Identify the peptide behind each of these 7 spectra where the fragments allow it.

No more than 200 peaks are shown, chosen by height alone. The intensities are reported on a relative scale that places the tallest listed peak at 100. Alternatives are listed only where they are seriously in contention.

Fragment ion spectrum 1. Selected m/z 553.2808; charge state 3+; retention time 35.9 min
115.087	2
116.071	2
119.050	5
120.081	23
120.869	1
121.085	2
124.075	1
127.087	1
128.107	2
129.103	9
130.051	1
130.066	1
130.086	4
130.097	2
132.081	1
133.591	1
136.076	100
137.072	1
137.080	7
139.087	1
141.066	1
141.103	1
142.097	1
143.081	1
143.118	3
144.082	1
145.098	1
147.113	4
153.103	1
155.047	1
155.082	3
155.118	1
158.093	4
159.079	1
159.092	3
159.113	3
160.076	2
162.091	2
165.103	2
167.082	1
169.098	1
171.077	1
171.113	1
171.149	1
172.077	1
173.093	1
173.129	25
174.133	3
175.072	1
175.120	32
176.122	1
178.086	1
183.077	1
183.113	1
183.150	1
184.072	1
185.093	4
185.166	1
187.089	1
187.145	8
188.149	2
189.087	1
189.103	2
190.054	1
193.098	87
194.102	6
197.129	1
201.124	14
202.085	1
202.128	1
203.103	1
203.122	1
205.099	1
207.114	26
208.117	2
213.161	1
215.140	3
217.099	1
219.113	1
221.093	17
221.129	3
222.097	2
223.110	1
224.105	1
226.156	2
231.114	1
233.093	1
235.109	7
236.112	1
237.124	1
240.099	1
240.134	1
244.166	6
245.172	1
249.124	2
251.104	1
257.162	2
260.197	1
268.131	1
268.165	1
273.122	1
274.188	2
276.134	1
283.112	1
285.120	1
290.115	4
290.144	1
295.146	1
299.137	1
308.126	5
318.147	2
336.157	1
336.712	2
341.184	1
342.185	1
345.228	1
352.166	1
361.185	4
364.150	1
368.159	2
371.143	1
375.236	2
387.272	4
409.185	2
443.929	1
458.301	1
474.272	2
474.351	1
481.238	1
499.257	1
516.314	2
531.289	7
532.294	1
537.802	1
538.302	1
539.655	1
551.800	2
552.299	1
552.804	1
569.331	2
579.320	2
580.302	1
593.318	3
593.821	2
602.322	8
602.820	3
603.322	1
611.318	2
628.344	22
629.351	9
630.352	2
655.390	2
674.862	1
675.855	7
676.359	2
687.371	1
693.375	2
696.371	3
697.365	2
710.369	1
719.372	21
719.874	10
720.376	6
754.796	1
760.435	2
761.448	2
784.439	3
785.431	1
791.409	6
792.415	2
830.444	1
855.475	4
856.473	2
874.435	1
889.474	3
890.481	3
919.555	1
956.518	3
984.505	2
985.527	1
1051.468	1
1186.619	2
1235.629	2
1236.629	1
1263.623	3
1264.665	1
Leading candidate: GYSFT(+27.99)TTAEREIVR
Estimated confidence: likely, 80%
Competing matches: GYSFTT(+27.99)TAEREIVR, long shot, 5%
Fragment assignments under the best match:
136.076 Y immonium
193.098 a2
175.120 y1
207.114 int. SF-CO
120.081 F immonium
719.372 y12(2+)
221.093 b2
719.874 y12(2+) isotope
602.322 y10(2+)
137.080 Y immonium isotope
675.855 y11(2+)
235.109 int. SF
194.102 a2 isotope
720.376 y12(2+) 2nd isotope
308.126 b3
387.272 y3
185.093 int. TT-H2O
290.115 b3-H2O
158.093 y1-NH3
855.475 y7-NH3
155.082 int. TA-H2O
784.439 y6-NH3
602.820 y10(2+) isotope
593.318 y10-H2O(2+)
956.518 y8-NH3
257.162 y2-NH3
516.314 y4
676.359 y11(2+) isotope
856.473 y7-NH3 isotope
274.188 y2
593.821 y10-H2O(2+) isotope
222.097 b2 isotope
1186.619 y10-NH3
655.390 y5-NH3
336.712 y5(2+)
208.117 int. SF-CO isotope
121.085 F immonium isotope
537.802 y9(2+)
710.369 y12-H2O(2+)
603.322 y10(2+) 2nd isotope
203.103 int. TT
176.122 y1 isotope
538.302 y9(2+) isotope
173.093 int. TA
185.166 int. IV-CO
251.104 int. YS
364.150 int. SFT(+27.99)
223.110 int. YS-CO
217.099 int. SF-H2O
145.098 int. TA-CO
213.161 int. IV
236.112 int. SF isotope
233.093 int. YS-H2O

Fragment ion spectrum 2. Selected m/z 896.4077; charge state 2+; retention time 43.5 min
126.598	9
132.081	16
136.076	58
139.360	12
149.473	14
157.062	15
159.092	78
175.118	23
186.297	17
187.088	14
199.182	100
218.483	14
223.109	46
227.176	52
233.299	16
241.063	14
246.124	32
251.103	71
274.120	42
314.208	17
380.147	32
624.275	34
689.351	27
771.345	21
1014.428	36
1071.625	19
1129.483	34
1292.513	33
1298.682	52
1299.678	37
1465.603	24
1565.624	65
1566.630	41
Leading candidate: LISWYDNEFGYS(+27.99)NR
Estimated confidence: very likely, 85%
Elemental formula: C82H110N20O26
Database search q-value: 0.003
Protein's organism: Homo sapiens
Fragment assignments:
199.182 a2
159.092 W immonium
1565.624 y12
136.076 Y immonium
227.176 b2
274.120 int. SW
1566.630 y12 isotope
1014.428 y8
624.275 y5
1292.513 y10
246.124 int. SW-CO
175.118 y1
771.345 y6
314.208 b3

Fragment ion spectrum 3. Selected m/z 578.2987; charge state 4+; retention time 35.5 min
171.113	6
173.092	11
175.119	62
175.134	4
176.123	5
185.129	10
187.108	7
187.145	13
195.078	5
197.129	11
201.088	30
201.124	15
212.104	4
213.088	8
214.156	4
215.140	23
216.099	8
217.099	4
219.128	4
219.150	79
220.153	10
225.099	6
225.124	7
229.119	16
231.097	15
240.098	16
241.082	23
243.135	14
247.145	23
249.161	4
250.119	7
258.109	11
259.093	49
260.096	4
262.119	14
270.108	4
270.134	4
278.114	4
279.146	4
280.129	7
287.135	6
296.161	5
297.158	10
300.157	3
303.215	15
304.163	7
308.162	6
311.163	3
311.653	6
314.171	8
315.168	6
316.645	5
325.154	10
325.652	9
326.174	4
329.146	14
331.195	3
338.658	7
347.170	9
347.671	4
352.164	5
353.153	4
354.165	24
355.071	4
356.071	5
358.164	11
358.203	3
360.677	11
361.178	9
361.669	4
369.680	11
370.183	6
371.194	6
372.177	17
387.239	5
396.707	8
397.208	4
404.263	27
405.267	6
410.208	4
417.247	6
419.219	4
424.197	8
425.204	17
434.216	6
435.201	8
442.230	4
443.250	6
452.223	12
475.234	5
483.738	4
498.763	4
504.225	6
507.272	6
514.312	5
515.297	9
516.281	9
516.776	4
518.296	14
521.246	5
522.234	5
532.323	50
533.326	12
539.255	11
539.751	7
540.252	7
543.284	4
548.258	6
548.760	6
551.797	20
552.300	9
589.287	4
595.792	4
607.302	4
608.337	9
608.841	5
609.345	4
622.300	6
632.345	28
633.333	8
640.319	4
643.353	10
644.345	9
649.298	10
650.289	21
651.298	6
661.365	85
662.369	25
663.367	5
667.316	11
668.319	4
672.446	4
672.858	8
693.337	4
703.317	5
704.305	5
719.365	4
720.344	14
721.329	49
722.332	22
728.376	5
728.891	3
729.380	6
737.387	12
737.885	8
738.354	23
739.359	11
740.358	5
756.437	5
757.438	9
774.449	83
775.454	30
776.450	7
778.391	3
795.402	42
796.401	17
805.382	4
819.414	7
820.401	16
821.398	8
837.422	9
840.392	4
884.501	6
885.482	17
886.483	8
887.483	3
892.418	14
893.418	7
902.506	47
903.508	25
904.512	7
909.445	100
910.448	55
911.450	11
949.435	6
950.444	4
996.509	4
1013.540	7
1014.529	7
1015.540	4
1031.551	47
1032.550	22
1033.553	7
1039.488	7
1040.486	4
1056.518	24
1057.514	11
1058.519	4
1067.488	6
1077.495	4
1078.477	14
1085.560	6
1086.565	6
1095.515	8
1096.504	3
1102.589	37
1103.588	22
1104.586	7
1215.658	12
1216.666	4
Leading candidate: QK(+58.01)HSQAVEELAEQLEQTKR
Estimated confidence: likely, 75%
Fragment assignments:
661.365 y5
774.449 y6
175.119 y1
532.323 y4
721.329 b6-NH3
259.093 int. EE
902.506 y7
1031.551 y8
1102.589 y9
775.454 y6 isotope
201.088 int. AE
404.263 y3
662.369 y5 isotope
903.508 y7 isotope
354.165 int. EEL-H2O
215.140 int. EL-CO
241.082 int. EE-H2O
738.354 b6
1032.550 y8 isotope
722.332 b6-NH3 isotope
1103.588 y9 isotope
650.289 b5-NH3
551.797 y9(2+)
885.482 y7-NH3
372.177 int. EEL
240.098 int. EQ-H2O
229.119 int. VE
820.401 b7-NH3
201.124 int. VE-CO
303.215 y2
231.097 int. EE-CO
243.135 int. EL
720.344 b6-H2O
1078.477 b9-NH3
329.146 int. AEQ
737.387 y12(2+)
533.326 y4 isotope
452.223 b3
1215.658 y10
258.109 int. EQ
739.359 b6 isotope
667.316 b5
539.255 b4
358.164 int. VEE
173.092 int. AE-CO
369.680 b6(2+)
360.677 b6-H2O(2+)
643.353 y5-H2O
185.129 int. LA
649.298 b5-H2O
325.154 b5-H2O(2+)
297.158 b2-H2O
644.345 y5-NH3
837.422 b7
515.297 y4-NH3
552.300 y9(2+) isotope
361.178 b6-H2O(2+) isotope
516.281 y8(2+)
608.337 y10(2+)
672.858 y11(2+)
216.099 int. SQ
314.171 int. ELA
821.398 b7-NH3 isotope
886.483 y7-NH3 isotope
424.197 int. HSQA
1095.515 b9
737.885 y12(2+) isotope
435.201 b3-NH3
819.414 b7-H2O
225.124 int. EL-H2O
1104.586 y9 2nd isotope
904.512 y7 2nd isotope
1013.540 y8-H2O
1014.529 y8-NH3
1033.553 y8 2nd isotope
225.099 int. HS
507.272 y8-H2O(2+)
443.250 y7-NH3(2+)
1085.560 y9-NH3
651.298 b5-NH3 isotope
171.113 int. AV
548.760 b9(2+) isotope
1086.565 y9-NH3 isotope
548.258 b9(2+)
949.435 b8-NH3
371.194 int. EQL
405.267 y3 isotope
315.168 b2
287.135 int. SQA
884.501 y7-H2O
434.216 b3-H2O
370.183 b6(2+) isotope
521.246 b4-H2O
756.437 y6-H2O
663.367 y5 2nd isotope
296.161 int. ELA-H2O
608.841 y10(2+) isotope
514.312 y4-H2O
728.376 y12-H2O(2+)
740.358 b6 2nd isotope
522.234 b4-NH3
176.123 y1 isotope
387.239 y3-NH3
543.284 y9-NH3(2+)
950.444 b8-NH3 isotope
1216.666 y10 isotope
640.319 b11(2+)
260.096 int. EE isotope
609.345 y10(2+) 2nd isotope
483.738 b8(2+)
595.792 b10-H2O(2+)
419.219 b7(2+)
442.230 int. LAEQ
1015.540 y8-NH3 isotope
410.208 b7-H2O(2+)
1077.495 b9-H2O
270.134 b4(2+)
668.319 b5 isotope
887.483 y7-NH3 2nd isotope
300.157 int. AVE

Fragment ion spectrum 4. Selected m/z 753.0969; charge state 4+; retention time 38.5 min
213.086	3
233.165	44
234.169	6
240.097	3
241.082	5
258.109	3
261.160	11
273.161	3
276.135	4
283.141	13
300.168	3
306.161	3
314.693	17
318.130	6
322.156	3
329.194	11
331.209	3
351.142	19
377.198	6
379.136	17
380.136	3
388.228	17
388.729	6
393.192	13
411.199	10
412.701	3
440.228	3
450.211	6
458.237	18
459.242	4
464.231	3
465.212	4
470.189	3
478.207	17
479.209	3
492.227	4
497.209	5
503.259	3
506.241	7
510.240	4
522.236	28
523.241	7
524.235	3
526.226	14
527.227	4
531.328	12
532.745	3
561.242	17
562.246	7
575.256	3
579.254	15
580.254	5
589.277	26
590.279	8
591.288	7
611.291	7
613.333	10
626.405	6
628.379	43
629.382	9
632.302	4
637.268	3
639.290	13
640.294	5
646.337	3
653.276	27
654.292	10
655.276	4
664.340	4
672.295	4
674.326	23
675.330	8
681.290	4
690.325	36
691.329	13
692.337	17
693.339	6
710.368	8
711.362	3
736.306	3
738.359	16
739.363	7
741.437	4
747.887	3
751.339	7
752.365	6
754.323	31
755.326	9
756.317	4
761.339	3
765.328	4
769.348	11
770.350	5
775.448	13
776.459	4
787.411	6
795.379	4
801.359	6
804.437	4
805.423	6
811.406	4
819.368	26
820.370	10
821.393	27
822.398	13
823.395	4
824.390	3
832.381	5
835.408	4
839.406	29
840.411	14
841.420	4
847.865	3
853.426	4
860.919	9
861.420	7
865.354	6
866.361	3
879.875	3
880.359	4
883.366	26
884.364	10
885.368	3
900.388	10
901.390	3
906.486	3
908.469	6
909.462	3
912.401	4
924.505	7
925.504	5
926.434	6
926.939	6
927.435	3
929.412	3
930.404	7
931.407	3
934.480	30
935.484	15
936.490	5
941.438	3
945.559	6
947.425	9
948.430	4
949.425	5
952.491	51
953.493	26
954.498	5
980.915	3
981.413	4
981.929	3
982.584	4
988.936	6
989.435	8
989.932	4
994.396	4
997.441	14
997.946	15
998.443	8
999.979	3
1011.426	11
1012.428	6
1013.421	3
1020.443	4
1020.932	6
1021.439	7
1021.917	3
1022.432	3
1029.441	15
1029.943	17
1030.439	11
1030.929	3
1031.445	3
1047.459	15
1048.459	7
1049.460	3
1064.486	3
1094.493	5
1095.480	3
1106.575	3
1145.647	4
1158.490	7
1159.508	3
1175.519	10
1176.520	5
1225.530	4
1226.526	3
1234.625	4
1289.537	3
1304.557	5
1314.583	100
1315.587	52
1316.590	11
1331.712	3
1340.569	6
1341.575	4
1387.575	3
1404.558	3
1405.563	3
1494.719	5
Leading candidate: FLSN(-17.03)GHVTIPGQQDKDMFQETMEAM(+15.99)R
Estimated confidence: toss-up, 55%
Competing matches: FLSN(-17.03)GHVTIPGQQDKDMFQETM(+15.99)EAMR, long shot, 15%
Fragment assignments under the best match:
952.491 b9
233.165 a2
690.325 y6-CH4SO
934.480 b9-H2O
839.406 b8
522.236 y4
653.276 y5
821.393 b8-H2O
589.277 y5-CH4SO
953.493 b9 isotope
819.368 y7-CH4SO
883.366 y7
458.237 y4-CH4SO
379.136 int. SN(-17.03)GH
1029.943 y17(2+) isotope
738.359 b7
997.946 y17-CH4SO(2+) isotope
935.484 b9-H2O isotope
1029.441 y17(2+)
840.411 b8 isotope
526.226 int. PGQQD
997.441 y17-CH4SO(2+)
283.141 int. PGQ
639.290 b6
822.398 b8-H2O isotope
691.329 y6-CH4SO isotope
393.192 y3
1030.439 y17(2+) 2nd isotope
261.160 b2
329.194 y3-CH4SO
1011.426 y8
411.199 b8-H2O(2+)
820.370 y7-CH4SO isotope
884.364 y7 isotope
860.919 b16(2+)
947.425 y8-CH4SO
998.443 y17-CH4SO(2+) 2nd isotope
710.368 a7
590.279 y5-CH4SO isotope
739.363 b7 isotope
861.420 b16(2+) isotope
523.241 y4 isotope
1158.490 y9
611.291 a6
1021.439 y17-NH3(2+) isotope
1012.428 y8 isotope
926.939 b17(2+) isotope
234.169 a2 isotope
926.434 b17(2+)
865.354 y7-H2O
1020.932 y17-NH3(2+)
1340.569 y11-CH4SO
954.498 b9 2nd isotope
640.294 b6 isotope
1094.493 y9-CH4SO
936.490 b9-H2O 2nd isotope
497.209 y8-H2O(2+)
459.242 y4-CH4SO isotope
1225.530 y10-CH4SO
994.396 y8-NH3
527.227 int. PGQQD isotope
1020.443 y17-H2O(2+)
1234.625 b12
981.413 y16(2+) isotope
948.430 y8-CH4SO isotope
823.395 b8-H2O 2nd isotope
841.420 b8 2nd isotope
811.406 a8
1341.575 y11-CH4SO isotope
1404.558 y11
999.979 b18(2+)
980.915 y16(2+)
380.136 int. SN(-17.03)GH isotope
866.361 y7-H2O isotope
1289.537 y10
1106.575 b11
1226.526 y10-CH4SO isotope
322.156 y2
927.435 b17(2+) 2nd isotope
1405.563 y11 isotope
885.368 y7 2nd isotope
736.306 y6-H2O

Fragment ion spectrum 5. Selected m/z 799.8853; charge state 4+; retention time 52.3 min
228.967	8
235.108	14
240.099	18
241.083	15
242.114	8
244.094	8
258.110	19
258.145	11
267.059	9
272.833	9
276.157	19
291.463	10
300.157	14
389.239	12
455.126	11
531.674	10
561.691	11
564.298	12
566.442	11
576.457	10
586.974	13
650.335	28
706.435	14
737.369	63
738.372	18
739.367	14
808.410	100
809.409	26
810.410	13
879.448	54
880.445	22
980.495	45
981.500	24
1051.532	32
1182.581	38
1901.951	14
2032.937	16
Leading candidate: DIKEKLC(+71.04)YVALDFEQ(+0.98)EM(+15.99)ATAASSSSLEK picked at isotope +2
Estimated confidence: toss-up, 55%
Competing matches: DIKEKLC(+71.04)YVALDFEQEM(+15.99)ATAASSSSLEK picked at isotope +3, long shot, 30%
Fragment assignments under the best match:
808.410 y8
737.369 y7
879.448 y9
980.495 y10
1051.532 y11
650.335 y6
809.409 y8 isotope
981.500 y10 isotope
880.445 y9 isotope
276.157 y2
738.372 y7 isotope
300.157 int. ALD
810.410 y8 2nd isotope
389.239 y3
258.145 y2-H2O

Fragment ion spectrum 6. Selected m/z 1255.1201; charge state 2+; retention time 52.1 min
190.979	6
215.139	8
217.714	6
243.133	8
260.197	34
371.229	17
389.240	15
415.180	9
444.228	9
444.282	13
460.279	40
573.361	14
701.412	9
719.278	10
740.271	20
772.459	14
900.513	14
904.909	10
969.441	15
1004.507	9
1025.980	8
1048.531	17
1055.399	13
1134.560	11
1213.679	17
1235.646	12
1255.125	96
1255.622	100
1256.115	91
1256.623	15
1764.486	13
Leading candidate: LEGDSTDLSDQIAELQAQIAELK + a sodium ion in place of a proton (+21.982 Da) (site open)
Estimated confidence: very likely, 90%
Protein's organism: Homo sapiens
Fragment assignments:
1255.622 precursor(2+) isotope
1255.125 precursor(2+)
1256.115 precursor(2+) 2nd isotope
460.279 y4
260.197 y2
740.271 b7
1213.679 y11
371.229 y3-H2O
389.240 y3
1256.623 precursor(2+) 3rd isotope
772.459 y7
900.513 y8
573.361 y5
1055.399 b10
415.180 b4
701.412 y6
1004.507 y18(2+)
243.133 b2
215.139 a2

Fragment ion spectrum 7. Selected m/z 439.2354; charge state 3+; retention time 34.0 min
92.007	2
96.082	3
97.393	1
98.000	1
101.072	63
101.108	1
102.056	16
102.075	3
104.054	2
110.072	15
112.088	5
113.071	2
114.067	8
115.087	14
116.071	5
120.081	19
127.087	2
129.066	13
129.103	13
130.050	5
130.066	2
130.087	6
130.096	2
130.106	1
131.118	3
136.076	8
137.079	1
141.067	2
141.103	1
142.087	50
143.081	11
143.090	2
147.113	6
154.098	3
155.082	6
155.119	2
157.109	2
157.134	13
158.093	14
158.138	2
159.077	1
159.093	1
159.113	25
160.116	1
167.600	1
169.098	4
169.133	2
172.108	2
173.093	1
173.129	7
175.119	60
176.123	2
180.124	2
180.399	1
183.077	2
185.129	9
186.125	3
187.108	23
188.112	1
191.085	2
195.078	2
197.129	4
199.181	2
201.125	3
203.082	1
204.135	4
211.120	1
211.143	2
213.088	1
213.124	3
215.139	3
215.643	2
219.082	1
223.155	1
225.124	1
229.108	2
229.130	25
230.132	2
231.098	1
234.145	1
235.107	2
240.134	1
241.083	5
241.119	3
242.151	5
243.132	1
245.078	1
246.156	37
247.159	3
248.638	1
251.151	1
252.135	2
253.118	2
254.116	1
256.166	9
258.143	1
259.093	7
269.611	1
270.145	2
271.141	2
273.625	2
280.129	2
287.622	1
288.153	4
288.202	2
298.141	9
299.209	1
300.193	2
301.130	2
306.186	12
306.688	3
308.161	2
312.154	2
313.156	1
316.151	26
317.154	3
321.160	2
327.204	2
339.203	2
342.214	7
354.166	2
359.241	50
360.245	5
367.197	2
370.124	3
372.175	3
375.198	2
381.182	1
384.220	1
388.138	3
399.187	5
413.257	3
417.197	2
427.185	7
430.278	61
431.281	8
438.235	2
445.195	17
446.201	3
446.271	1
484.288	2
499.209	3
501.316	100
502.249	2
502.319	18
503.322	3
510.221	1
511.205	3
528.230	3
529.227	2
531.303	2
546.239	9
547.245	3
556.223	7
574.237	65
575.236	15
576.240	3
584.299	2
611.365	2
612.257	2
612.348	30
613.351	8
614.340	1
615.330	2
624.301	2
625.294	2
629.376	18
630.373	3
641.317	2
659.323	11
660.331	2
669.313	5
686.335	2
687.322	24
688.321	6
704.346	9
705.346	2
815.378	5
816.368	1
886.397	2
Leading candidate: K(+58.01)EEELQAALAR
Estimated confidence: likely, 70%
Fragment assignments:
501.316 y5
574.237 b4
101.072 Q immonium
430.278 y4
175.119 y1
359.241 y3
246.156 y2
612.348 y6-NH3
316.151 b2
159.113 a1
229.130 y2-NH3
687.322 b5
502.319 y5 isotope
629.376 y6
445.195 b3
102.056 E immonium
575.236 b4 isotope
158.093 y1-NH3
115.087 int. AA-CO
157.134 int. AL-CO
143.081 int. AA
659.323 a5
298.141 b2-H2O
185.129 int. AL
546.239 a4
256.166 int. AAL
431.281 y4 isotope
613.351 y6-NH3 isotope
342.214 y3-NH3
556.223 b4-H2O
427.185 b3-H2O
259.093 int. EE
688.321 b5 isotope
241.083 int. EE-H2O
399.187 b6-H2O(2+)
669.313 b5-H2O
815.378 b6
360.245 y3 isotope
242.151 int. LQ
112.088 R-NH3 immonium
288.153 a2
630.373 y6 isotope
503.322 y5 2nd isotope
576.240 b4 2nd isotope
372.175 int. EEL
247.159 y2 isotope
370.124 int. EEE-H2O
317.154 b2 isotope
102.075 Q immonium isotope
446.201 b3 isotope
547.245 a4 isotope
388.138 int. EEE
176.123 y1 isotope
180.124 y3(2+)
271.141 int. QAA
354.166 int. EEL-H2O
157.109 y1-H2O
484.288 y5-NH3
327.204 int. AALA
660.331 a5 isotope
230.132 y2-NH3 isotope
417.197 a3
158.138 int. AL-CO isotope
231.098 int. EE-CO
160.116 a1 isotope
287.622 b4(2+)

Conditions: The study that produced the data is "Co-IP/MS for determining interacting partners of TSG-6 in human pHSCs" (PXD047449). The origin of the sample is Homo sapiens. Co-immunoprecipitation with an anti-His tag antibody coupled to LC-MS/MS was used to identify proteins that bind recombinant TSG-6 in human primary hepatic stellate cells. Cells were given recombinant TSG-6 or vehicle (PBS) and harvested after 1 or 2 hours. Experimental condition: material: primary hepatic stellate cells; treatment: vehicle (PBS); time: 1 h; extract: anti-His tag co-immunoprecipitation. Digestion protease: trypsin. Recorded with HCD fragmentation (instrument: Orbitrap Fusion).